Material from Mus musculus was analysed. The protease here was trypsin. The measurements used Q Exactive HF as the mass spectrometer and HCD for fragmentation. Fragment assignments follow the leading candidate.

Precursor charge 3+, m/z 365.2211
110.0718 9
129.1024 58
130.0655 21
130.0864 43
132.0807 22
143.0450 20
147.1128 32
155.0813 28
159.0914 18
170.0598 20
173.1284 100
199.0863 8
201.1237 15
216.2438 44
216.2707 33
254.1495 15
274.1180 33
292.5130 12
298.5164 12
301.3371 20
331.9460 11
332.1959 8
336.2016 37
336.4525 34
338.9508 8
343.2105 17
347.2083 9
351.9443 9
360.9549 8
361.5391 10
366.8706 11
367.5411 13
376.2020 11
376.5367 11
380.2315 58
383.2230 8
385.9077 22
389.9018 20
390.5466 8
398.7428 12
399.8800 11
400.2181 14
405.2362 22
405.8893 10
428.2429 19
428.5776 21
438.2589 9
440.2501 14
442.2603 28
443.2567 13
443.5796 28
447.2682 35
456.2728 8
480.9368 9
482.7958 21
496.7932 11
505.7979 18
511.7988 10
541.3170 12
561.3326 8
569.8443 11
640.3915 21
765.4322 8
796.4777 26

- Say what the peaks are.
  110.0718 immonium H; 129.1024 y1-H2O+; 130.0864 y1-NH3+; 147.1128 y1+; 173.1284 a2+; 201.1237 b2+; 254.1495 internal PGV; 298.5164 y8+++; 398.7428 y7++; 438.2589 y8-H2O++; 447.2682 y8++; 541.3170 y4+; 640.3915 y5+; 796.4777 y7+

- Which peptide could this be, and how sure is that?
  1. SLPGVVTRHK - very strong, 99%